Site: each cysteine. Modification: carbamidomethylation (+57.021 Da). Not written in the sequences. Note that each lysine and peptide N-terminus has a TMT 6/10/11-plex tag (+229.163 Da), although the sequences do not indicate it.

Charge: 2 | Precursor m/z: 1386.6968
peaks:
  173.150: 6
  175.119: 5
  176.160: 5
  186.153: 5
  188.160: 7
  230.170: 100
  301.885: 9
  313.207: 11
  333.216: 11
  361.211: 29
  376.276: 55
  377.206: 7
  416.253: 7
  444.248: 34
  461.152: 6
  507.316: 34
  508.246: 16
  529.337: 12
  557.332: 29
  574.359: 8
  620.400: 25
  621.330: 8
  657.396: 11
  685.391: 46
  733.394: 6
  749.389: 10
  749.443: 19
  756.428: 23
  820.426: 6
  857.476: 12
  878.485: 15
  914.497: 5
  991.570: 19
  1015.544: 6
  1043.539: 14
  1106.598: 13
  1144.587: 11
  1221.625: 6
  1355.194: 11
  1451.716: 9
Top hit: M[Oxidation]MLQATGETITEDDIEELMK, probability 50%; MM[Oxidation]LQATGETITEDDIEELMK, probability 45%
Source protein: Troponin C, slow skeletal and cardiac muscles (Tnnc1, P19123)
Organism: Mus musculus
Observed mass: 2771.379 Da
Ion assignments, assuming the first: whole tag (230.17) | y1 (376.28) | b4-CH4SO (685.39) | y2 (507.32) | b2-CH4SO (444.25) | b3-CH4SO (557.33) | y3 (620.40) | b5-CH4SO (756.43) | y6 (991.57) | y4 (749.44) | b2 (508.25) | y5 (878.49) | b8-CH4SO (1043.54) | y7 (1106.60) | b6-CH4SO (857.48) | b9-CH4SO (1144.59) | b4 (749.39) | y10 (1451.72) | b3 (621.33) | b1 (377.21) | y8 (1221.63) | b5 (820.43) | internal TEDD (461.15) | b7-CH4SO (914.50)

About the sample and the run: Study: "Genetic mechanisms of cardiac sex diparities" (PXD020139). Taxon: Mus musculus. Hearts lysed with or without subcellular fractionation, reduced (TCEP), alkylated (CAM), methanol/chloroform precipitated, trypsin digested, TMT 10-plex labelled (adult) or label-free (e9.5), StageTip or high-pH reversed-phase fractionated into 10 fractions, LC-MS/MS on Q Exactive HF. Conditions of this sample: material: heart; mixed conditions: sexes and strains or genotypes in one TMT set; fraction: 3. The sample was digested using trypsin. The instrument was Q Exactive HF, and the fragmentation method was HCD.